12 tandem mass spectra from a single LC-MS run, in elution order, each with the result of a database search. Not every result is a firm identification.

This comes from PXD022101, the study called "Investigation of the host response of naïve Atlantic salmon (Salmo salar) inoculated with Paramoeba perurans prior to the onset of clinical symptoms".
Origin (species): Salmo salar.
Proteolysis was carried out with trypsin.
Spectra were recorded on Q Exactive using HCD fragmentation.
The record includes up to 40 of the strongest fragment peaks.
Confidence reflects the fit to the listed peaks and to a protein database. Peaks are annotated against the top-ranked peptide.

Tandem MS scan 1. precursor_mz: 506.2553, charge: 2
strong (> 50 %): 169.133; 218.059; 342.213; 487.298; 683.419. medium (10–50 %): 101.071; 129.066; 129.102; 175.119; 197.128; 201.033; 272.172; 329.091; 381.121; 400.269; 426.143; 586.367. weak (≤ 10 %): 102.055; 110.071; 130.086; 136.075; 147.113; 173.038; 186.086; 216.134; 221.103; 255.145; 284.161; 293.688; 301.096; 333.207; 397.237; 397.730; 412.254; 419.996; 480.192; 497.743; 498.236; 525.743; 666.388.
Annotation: y1 175.119, y2 272.172, y3 400.269, y4 487.298, y5 586.367, y5^2 293.688, y6 683.419, y6^2 342.213, y7^2 397.730, b2 218.059, b3 329.091, b4 426.143, y2-17 255.145, y6-17 666.388, y6-18^2 333.207, a3 301.096, prec-17^2 497.743, internal PV-28 169.133, internal PV 197.128, internal SK 216.134, internal PVS 284.161, internal PVSK 412.254
Peptide call: C[Carbamidomethyl]GQ[Ammonia-loss]PVSKPR
Confidence: likely, 75%
Other possibilities: other [long shot, 25%]

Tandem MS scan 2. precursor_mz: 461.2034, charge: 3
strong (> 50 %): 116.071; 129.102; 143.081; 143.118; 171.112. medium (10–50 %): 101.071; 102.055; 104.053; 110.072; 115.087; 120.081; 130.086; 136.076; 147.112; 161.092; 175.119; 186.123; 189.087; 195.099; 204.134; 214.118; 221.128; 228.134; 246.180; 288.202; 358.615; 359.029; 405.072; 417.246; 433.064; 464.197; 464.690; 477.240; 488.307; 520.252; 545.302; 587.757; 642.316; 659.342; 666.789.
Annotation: y1 147.112, y2 204.134, y5 520.252, b2 189.087, y1-18 129.102, y1-17 130.086, y2-18 186.123, y8-17^2 464.690, a2 161.092, immonium Q 101.071, immonium M 104.053, immonium H 110.072, immonium F 120.081
Peptide call: STTFQC[Carbamidomethyl]HGMQGK
Confidence: likely, 70%
Other possibilities: other [long shot, 30%]

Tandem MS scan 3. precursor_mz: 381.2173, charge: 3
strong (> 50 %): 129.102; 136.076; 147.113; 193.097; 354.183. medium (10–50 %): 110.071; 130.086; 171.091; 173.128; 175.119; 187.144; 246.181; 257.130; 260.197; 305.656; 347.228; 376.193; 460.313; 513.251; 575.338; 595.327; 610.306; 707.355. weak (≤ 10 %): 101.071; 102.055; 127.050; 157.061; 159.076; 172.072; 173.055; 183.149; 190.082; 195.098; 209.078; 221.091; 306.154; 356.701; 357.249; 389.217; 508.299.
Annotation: y1 147.113, y2 246.181, y5 575.338, y6^2 356.701, y1-18 129.102, y1-17 130.086, immonium E 102.055, immonium H 110.071
Peptide call: KLGMHSIEVK
Confidence: likely, 80%
Other possibilities: other [long shot, 20%]

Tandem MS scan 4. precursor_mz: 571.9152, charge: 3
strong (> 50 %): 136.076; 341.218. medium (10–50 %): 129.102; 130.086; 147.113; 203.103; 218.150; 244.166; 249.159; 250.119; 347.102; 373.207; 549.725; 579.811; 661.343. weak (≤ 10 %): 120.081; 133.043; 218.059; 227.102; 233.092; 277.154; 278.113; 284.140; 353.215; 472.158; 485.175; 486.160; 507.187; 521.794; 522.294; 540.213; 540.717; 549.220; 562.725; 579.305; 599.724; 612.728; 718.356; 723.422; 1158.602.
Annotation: y1 147.113, y3 373.207, y1-18 129.102, y1-17 130.086, a2 203.103, immonium C(cam) 133.043
Peptide call: TEELC[Carbamidomethyl]GNEVATVPEK, carrying a calcium ion in place of two protons (+37.947 Da) at an undetermined site
Confidence: toss-up, 40%
Other possibilities: other [toss-up, 60%]

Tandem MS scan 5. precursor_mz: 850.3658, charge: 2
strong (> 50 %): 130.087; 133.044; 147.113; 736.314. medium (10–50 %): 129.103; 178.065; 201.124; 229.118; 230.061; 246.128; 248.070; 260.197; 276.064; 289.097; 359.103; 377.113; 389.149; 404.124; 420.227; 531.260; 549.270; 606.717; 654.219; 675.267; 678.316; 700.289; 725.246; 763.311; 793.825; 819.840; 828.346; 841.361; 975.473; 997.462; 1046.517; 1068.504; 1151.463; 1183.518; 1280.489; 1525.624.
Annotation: y1 147.113, y2 260.197, y3 420.227, y4 549.270, y5 678.316, y8 975.473, y9 1046.517, y10 1183.518, y12^2 736.314, y13^2 793.825, b2 229.118, b3 389.149, b5 654.219, b6 725.246, b10 1151.463, b11 1280.489, y1-18 129.103, y1-17 130.087, y4-18 531.260, a2 201.124, prec-18^2 841.361, internal DC[Carbamidomethyl]-28 248.070, internal DC[Carbamidomethyl] 276.064, internal C[Carbamidomethyl]Q 289.097, internal DC[Carbamidomethyl]Q 404.124, immonium C(cam) 133.044
Peptide call: IDC[Carbamidomethyl]QDAPTVEEC[Carbamidomethyl]IK with a sodium ion in place of a proton (+21.982 Da); the site is not settled
Confidence: very likely, 90%
Other possibilities: none found

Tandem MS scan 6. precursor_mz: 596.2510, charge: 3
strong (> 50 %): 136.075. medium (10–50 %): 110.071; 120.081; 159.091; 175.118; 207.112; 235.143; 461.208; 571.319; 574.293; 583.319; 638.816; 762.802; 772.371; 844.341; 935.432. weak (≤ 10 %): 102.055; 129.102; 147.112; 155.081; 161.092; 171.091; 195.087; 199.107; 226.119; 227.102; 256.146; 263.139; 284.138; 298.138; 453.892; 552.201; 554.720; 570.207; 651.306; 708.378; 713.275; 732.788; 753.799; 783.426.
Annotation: y1 175.118, y5 651.306, y11^2 713.275, y12^2 762.802, y13^2 844.341, b2 263.139, y12-18^2 753.799, a2 235.143, immonium E 102.055, immonium H 110.071, immonium Y 136.075
Peptide call: VYVGSEYYHYESPR with a calcium ion in place of two protons (+37.947 Da) (unlocalised)
Confidence: toss-up, 40%
Other possibilities: other [toss-up, 60%]

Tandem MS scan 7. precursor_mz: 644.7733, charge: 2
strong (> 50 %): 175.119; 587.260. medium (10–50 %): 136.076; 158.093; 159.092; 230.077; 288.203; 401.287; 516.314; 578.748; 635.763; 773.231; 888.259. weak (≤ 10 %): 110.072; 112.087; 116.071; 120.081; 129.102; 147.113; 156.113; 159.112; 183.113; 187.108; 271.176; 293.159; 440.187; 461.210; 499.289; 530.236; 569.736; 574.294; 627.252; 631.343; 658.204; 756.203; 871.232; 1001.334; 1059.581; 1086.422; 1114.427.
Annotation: y1 175.119, y2 288.203, y3 401.287, y4 516.314, y5 631.343, y8^2 530.236, y9^2 587.260, b2 230.077, b5 658.204, b6 773.231, b7 888.259, b8 1001.334, b9 1114.427, y1-17 158.093, y2-17 271.176, y4-17 499.289, y7-17^2 440.187, y9-17^2 578.748, b6-17 756.203, b7-17 871.232, prec-18^2 635.763, immonium R-17 112.087, immonium Y 136.076
Peptide call: DNYNEDDILR plus a sodium ion in place of a proton (+21.982 Da), site not determined
Confidence: very likely, 90%
Other possibilities: none found

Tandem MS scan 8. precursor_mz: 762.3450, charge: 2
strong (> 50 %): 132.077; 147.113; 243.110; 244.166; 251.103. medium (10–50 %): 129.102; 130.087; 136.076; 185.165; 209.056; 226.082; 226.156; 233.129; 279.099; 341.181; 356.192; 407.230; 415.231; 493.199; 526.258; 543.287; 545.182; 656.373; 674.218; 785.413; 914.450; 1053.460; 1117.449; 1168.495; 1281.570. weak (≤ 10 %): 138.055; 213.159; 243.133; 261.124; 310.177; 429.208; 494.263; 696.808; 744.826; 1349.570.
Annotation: y1 147.113, y2 310.177, y3 407.230, y4 494.263, y9 1168.495, y10 1281.570, b2 243.110, b3 356.192, b4 493.199, b9 1117.449, y1-18 129.102, y1-17 130.087, y11-17^2 696.808, b2-17 226.082, internal PY-28 233.129, internal ID[Cation:Na] 251.103, internal PY 261.124, immonium Y 136.076
Peptide call: NQIDYTC[Carbamidomethyl]ISPYK, carrying a sodium ion in place of a proton (+21.982 Da) at an undetermined site
Confidence: very likely, 90%
Other possibilities: none found

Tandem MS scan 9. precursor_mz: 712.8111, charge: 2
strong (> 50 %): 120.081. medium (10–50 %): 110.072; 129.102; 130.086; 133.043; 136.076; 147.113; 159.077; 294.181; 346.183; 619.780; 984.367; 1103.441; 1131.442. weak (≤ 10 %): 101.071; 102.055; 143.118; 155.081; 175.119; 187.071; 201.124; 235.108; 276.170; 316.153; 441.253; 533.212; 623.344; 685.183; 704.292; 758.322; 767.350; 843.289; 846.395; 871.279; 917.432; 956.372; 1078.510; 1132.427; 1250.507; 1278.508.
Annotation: y1 147.113, y2 294.181, y3 441.253, y9 1078.510, y10^2 619.780, b2 187.071, b6 685.183, b8 871.279, b9 984.367, b10 1131.442, b11 1278.508, y1-18 129.102, y1-17 130.086, y2-18 276.170, a2 159.077, a8 843.289, a9 956.372, a10 1103.441, a11 1250.507, prec-17^2 704.292, immonium E 102.055, immonium F 120.081, immonium C(cam) 133.043
Peptide call: GEC[Carbamidomethyl]NSDSVLFFK and a sodium ion in place of a proton (+21.982 Da), position not fixed by the fragments
Confidence: very likely, 90%
Other possibilities: none found

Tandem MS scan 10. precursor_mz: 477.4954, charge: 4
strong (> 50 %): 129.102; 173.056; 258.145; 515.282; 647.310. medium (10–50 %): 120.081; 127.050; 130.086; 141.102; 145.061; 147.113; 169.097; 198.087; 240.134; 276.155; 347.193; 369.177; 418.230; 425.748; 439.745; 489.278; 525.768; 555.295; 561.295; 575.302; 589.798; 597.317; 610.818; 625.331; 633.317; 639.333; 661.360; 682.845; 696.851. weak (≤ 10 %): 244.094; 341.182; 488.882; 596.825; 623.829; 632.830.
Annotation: y1 147.113, y2 276.155, y3 347.193, y4 418.230, y5 515.282, y5^2 258.145, y16^3 555.295, b2 173.056, b3 244.094, b13^2 647.310, b14^2 696.851, y1-18 129.102, y1-17 130.086, a2 145.061, internal PA-28 141.102, internal PA 169.097, internal PAA 240.134, internal PAAE 369.177, immonium F 120.081
Peptide call: DGAGDVAFIKPLAVPAAEK plus a calcium ion in place of two protons (+37.947 Da), site not determined
Confidence: toss-up, 40%
Other possibilities: other [toss-up, 60%]

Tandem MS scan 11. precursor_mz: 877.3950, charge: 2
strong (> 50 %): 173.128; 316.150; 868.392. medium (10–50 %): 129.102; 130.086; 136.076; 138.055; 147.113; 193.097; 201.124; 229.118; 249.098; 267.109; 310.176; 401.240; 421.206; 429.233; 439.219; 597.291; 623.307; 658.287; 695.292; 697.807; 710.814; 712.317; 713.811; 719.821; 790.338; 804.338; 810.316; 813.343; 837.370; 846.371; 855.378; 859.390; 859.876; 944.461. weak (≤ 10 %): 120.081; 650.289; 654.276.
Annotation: y1 147.113, y2 310.176, y3 439.219, y7 944.461, y11^2 719.821, b2 201.124, b3 316.150, b4 429.233, b6 695.292, b7 810.316, b11^2 658.287, b13^2 804.338, y1-18 129.102, y1-17 130.086, y3-18 421.206, y10-18^2 654.276, y11-18^2 710.814, b12-18^2 713.811, a2 173.128, a4 401.240, prec-18^2 868.392, internal ID 229.118, immonium F 120.081, immonium Y 136.076
Peptide call: SIDLLDDTEFKEYK + a calcium ion in place of two protons (+37.947 Da) (site open)
Confidence: very likely, 90%
Other possibilities: none found

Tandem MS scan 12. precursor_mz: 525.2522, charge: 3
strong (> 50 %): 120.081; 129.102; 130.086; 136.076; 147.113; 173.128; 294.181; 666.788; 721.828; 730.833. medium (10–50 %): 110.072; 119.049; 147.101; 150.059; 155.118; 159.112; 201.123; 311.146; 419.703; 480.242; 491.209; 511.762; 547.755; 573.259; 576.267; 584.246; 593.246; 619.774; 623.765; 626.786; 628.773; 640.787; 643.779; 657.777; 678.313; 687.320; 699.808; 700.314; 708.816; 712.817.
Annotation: y1 147.113, y2 294.181, y4 480.242, y12^2 687.320, y13^2 730.833, b2 201.123, y1-18 129.102, y1-17 130.086, y11-18^2 628.773, y12-18^2 678.313, y13-18^2 721.828, a2 173.128, immonium F 120.081
Peptide call: LSVEALNTLDGEFK with a calcium ion in place of two protons (+37.947 Da) (unlocalised)
Confidence: toss-up, 40%
Other possibilities: other [toss-up, 60%]